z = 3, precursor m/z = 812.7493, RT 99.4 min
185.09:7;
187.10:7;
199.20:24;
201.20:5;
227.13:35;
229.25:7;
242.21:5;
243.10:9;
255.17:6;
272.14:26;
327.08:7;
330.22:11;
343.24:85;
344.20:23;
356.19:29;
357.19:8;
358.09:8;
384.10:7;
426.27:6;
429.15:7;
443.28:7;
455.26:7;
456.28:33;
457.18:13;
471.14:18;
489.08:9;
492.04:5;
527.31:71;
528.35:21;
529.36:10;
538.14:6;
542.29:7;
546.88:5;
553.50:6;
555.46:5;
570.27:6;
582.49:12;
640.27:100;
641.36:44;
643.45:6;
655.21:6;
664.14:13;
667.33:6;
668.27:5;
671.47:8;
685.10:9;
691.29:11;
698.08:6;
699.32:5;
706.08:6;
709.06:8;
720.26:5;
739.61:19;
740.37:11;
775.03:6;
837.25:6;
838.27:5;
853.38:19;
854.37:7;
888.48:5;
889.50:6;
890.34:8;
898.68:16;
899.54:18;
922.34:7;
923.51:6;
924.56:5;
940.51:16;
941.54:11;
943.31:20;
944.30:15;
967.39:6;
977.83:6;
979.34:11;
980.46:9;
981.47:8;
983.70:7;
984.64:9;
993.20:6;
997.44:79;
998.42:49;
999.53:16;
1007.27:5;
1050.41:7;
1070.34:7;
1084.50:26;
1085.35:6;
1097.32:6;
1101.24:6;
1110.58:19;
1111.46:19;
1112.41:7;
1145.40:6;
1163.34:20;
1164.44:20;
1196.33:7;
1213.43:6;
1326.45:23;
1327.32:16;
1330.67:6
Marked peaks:
272.14  y2
343.24  y3
456.28  y4
527.31  y5
640.27  y6
739.61  y7
853.38  y8
940.51  y9
997.44  y10
1110.58  y11
1330.67  y13
227.13  b2
356.19  b3
455.26  b4
570.27  b5
685.10  b6
943.31  b8
1163.34  b10
1326.45  b11
664.14  b11++
720.26  b12++
898.68  b16++
667.33  b6-H2O
1145.40  b10-H2O
199.20  a2
357.19  b3 iso1
457.18  y4 iso1
528.35  y5 iso1
641.36  y6 iso1
854.37  y8 iso1
941.54  y9 iso1
944.30  b8 iso1
998.42  y10 iso1
1327.32  b11 iso1
Candidate: LLEVDDEEYGYLGSNVLALAPR
Confidence: 99%
Also possible: nothing close
PTMs: none; Share of listed intensity explained: 62%; Bonds covered: 18 of 21; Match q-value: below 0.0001; Protein match: Amidinotransferase (HMPREF0389_01353, D6GTB5); Protein positions: 222-243; Taxon: Filifactor alocis; Precursor neutral mass: 2435.226 Da; Stretches of unproven order: P21-R22

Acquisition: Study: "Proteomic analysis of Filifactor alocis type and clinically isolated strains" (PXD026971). The sample was taken from Filifactor alocis. The enzyme used for digestion was trypsin. How were the spectra acquired? On Orbitrap Fusion, using HCD. Fragment tolerance: 0.5 m/z.